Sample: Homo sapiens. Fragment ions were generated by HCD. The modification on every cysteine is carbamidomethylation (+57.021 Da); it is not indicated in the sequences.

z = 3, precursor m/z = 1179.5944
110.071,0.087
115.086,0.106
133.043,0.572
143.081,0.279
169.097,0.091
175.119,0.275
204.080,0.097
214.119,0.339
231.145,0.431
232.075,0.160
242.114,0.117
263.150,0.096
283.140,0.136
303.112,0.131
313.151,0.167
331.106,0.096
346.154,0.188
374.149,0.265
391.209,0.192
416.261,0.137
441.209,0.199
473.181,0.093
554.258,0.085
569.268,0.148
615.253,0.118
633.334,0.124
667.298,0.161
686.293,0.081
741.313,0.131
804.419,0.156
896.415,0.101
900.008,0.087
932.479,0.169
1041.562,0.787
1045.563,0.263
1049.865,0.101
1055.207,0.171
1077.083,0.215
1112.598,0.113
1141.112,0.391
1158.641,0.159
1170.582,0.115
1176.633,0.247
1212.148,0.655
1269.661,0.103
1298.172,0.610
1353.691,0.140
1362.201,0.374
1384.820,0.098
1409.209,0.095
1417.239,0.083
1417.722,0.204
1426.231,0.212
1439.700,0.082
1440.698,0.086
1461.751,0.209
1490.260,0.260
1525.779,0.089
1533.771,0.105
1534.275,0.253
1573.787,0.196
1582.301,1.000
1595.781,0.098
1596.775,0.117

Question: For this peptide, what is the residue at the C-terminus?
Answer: Arginine [R].

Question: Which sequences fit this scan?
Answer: AAACPSGAQQGDAAGAAPGEREELLLLQSTAEQLR (strong, 90%)

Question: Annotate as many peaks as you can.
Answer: y1 = 175.12, y3 = 416.26, y7 = 804.42, y8 = 932.48, y9 = 1045.56, y10 = 1158.64, y12 = 1384.82, y15(2+) = 900.01, y18(2+) = 1041.56, y19(2+) = 1077.08, y20(2+) = 1112.60, y21(2+) = 1141.11, y22(2+) = 1176.63, y23(2+) = 1212.15, y24(2+) = 1269.66, y25(2+) = 1298.17, y26(2+) = 1362.20, y27(2+) = 1426.23, y28(2+) = 1461.75, y29(2+) = 1490.26, y30(2+) = 1533.77, y31(2+) = 1582.30, b2 = 143.08, b3 = 214.12, b4 = 374.15, b7 = 615.25, b8 = 686.29, y26-NH3(2+) = 1353.69, y27-NH3(2+) = 1417.72, y31-NH3(2+) = 1573.79, a2 = 115.09, a4 = 346.15, int. AP = 169.10, int. AC-CO = 204.08, int. AC = 232.08, int. PSG = 242.11, int. AAC = 303.11, int. PSGA = 313.15, int. PSGAQ = 441.21, int. PGERE = 569.27, immonium C(cam) = 133.04, y30(2+) 13C = 1534.28

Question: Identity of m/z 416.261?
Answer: The ion at m/z 416.261 is y3, corresponding to the last 3 residues (QLR), charge 1+.

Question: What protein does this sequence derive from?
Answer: Neuronal pentraxin receptor (NPTXR, O95502), residues 100 to 134.

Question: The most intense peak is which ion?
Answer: That peak, m/z 1582.301, is y31(2+): the last 31 residues (PSGAQQGDAAGAAPGEREELLLLQSTAEQLR), charge 2+.

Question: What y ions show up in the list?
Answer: y1, y3, y7, y8, y9, y10, y12, y15, y18, y19, y20, y21, y22, y23, y24, y25, y26, y27, y28, y29, y30 and y31.